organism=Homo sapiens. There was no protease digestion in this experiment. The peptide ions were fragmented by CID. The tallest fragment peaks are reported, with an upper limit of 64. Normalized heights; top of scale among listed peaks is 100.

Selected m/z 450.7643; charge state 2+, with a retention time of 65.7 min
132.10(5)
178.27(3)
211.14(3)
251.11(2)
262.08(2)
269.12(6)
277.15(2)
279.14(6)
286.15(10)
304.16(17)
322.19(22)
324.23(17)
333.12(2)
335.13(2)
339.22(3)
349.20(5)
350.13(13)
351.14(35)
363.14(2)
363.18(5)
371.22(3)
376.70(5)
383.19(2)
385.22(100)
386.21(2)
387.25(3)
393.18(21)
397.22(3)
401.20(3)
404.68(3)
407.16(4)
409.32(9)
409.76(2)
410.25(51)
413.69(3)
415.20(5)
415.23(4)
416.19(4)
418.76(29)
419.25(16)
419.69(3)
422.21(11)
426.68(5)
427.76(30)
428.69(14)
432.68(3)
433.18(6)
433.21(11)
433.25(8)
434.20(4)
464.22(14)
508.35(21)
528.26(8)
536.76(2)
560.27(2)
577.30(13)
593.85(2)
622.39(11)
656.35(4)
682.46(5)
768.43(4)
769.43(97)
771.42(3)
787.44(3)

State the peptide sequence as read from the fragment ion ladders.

The 2+ precursor at m/z 450.7643 corresponds to a neutral mass of 899.514 Da.

From a start of water plus a proton (19.018), the y ions read from the C-terminal end:
y1 132.10: +113.08 = L/I
y2 279.14: +147.04 = M(+15.99)
y3 393.18: +114.04 = N
y4 464.22: +71.04 = A
y5 577.30: +113.08 = L/I
y7 787.44: +210.14 = perhaps L/I + P (order unknown)
Taking the last y ion from MH+ leaves 113.08 = L/I

Reading the b ions from the N-terminus, with a proton (1.007) as the start:
b2 211.14: +210.13 = perhaps L/I + P (order unknown)
b3 324.23: +113.09 = L/I
b5 508.35: +184.12 = perhaps A + L/I (order unknown)
b6 622.39: +114.04 = N
b7 769.43: +147.04 = M(+15.99)
Gap between the last b ion and the whole peptide (MH+, less water): 113.08 = L/I

The complement of y 787.44 lies 97.05 from b 211.14: P

The assignment is LPIIANM(ox)I, and calculation gives its mass as 899.515 Da. Note that the steps do not separate L from I.

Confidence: very high
Fragment ions: 132.10 y1+; 211.14 b2+; 279.14 y2+; 324.23 b3+; 333.12 internal ANM(ox); 393.18 y3+; 418.76 precursor-CH4SO++; 464.22 y4+; 508.35 b5+; 560.27 y5-NH3+; 577.30 y5+; 622.39 b6+; 769.43 b7+; 787.44 y7+